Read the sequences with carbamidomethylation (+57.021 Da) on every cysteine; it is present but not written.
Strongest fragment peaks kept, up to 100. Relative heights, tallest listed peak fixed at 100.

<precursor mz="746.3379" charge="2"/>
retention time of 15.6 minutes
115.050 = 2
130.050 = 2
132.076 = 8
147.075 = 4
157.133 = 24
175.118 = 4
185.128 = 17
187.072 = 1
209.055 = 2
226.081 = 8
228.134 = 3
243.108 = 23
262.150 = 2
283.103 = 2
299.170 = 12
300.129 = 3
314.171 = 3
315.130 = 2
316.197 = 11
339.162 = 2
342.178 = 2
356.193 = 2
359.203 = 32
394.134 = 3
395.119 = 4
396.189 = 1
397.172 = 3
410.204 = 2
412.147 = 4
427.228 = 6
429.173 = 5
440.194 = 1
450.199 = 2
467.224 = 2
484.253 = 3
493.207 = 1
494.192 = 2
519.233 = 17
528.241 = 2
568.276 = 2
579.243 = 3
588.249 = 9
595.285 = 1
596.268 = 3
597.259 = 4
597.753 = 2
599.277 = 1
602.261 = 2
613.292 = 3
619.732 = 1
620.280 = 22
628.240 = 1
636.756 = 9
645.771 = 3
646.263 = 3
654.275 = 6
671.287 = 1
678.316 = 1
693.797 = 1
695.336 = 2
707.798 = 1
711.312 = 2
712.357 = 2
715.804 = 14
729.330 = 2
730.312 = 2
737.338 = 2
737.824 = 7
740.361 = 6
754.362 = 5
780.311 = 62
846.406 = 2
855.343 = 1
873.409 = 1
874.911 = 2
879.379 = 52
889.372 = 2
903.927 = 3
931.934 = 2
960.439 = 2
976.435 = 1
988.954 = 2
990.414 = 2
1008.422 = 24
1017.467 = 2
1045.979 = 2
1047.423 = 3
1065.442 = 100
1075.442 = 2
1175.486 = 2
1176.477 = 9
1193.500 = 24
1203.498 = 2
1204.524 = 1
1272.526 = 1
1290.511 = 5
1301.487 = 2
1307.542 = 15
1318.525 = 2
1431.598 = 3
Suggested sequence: ALNQGEVCTCPSR
How sure: almost certain, 99%
Other contenders: none
PTMs: only the fixed ones
Chemical formula: C58H98N20O22S2
Theoretical neutral mass: 1490.6606 Da
Mass error: +0.4 ppm
Explained intensity: 76%
Backbone bonds with an ion: 11 of 12
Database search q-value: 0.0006
Termini: one end was not made by the enzyme
Matched peaks: 175.12 [y1] | 262.15 [y2] | 359.20 [y3] | 519.23 [y4] | 620.28 [y5] | 780.31 [y6] | 879.38 [y7] | 440.19 [y7++] | 1008.42 [y8] | 1065.44 [y9] | 1193.50 [y10] | 597.26 [y10++] | 1307.54 [y11] | 654.28 [y11++] | 185.13 [b2] | 299.17 [b3] | 427.23 [b4] | 484.25 [b5] | 613.29 [b6] | 712.36 [b7] | 342.18 [y3-NH3] | 990.41 [y8-H2O] | 1047.42 [y9-H2O] | 1175.49 [y10-H2O] | 1176.48 [y10-NH3] | 588.25 [y10-H2O++] | 1290.51 [y11-NH3] | 410.20 [b4-NH3] | 467.22 [b5-NH3] | 595.29 [b6-H2O] | 596.27 [b6-NH3] | 695.34 [b7-NH3] | 157.13 [a2] | 737.82 [precursor-NH3++] | 187.07 [internal GE] | 228.13 [internal LN] | 243.11 [internal NQ] | 300.13 [internal NQG] | 315.13 [internal QGE] | 356.19 [internal LNQ] | 429.17 [internal NQGE]

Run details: The proteins were cleaved with trypsin. Instrument and fragmentation method: LTQ Orbitrap, HCD.